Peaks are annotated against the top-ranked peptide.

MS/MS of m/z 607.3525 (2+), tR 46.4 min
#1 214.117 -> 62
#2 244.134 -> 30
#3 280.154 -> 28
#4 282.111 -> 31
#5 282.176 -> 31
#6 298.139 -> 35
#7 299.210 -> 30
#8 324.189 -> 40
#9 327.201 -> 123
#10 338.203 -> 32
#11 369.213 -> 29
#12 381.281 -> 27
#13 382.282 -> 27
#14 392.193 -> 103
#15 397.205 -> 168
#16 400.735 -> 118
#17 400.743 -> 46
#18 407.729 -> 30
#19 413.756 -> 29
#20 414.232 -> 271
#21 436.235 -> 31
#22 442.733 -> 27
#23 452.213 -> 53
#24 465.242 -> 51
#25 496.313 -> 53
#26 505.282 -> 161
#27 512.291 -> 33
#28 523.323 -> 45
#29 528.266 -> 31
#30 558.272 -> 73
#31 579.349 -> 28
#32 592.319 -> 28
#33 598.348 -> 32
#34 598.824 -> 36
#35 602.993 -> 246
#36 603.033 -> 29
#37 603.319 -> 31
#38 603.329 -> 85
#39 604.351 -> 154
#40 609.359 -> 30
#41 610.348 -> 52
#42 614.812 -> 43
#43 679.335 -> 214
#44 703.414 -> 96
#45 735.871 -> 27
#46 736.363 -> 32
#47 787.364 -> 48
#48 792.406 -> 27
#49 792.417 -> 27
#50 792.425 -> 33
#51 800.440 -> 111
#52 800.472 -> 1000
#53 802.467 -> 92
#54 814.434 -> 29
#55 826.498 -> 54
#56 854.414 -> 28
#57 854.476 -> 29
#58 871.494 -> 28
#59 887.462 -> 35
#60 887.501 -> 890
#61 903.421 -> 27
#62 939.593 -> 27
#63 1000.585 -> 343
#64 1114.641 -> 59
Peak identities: 392.193 y3+, 505.282 y4+, 604.351 y5+, 703.414 y6+, 800.472 y7+, 400.743 y7++, 887.501 y8+, 1000.585 y9+, 1114.641 y10+, 214.117 b2+, 327.201 b3+, 414.232 b4+, 610.348 b6+, 397.205 b4-NH3+, 299.210 a3+, 598.348 precursor-H2O++, 523.323 int PVVLN
Assignment: VNISPVVLNMK
Certainty: 99%
PTMs: none
Formula: C54H96N14O15S
Precursor error: +0.3 ppm
Bond coverage: 8 of 10
Neutral mass: 1212.690 Da
Residues the ladder does not order: N9-K11

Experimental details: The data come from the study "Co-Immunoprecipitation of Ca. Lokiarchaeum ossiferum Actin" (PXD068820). The sample analysed here came from Candidatus Lokiarchaeum ossiferum. Recorded for this sample: material: formaldehyde-crosslinked cell lysate; treatment: anti-Lokiactin antibody pull-down; extract: immunoprecipitation, on-bead digest. The peptides result from digestion with trypsin. The peptides were measured on timsTOF HT.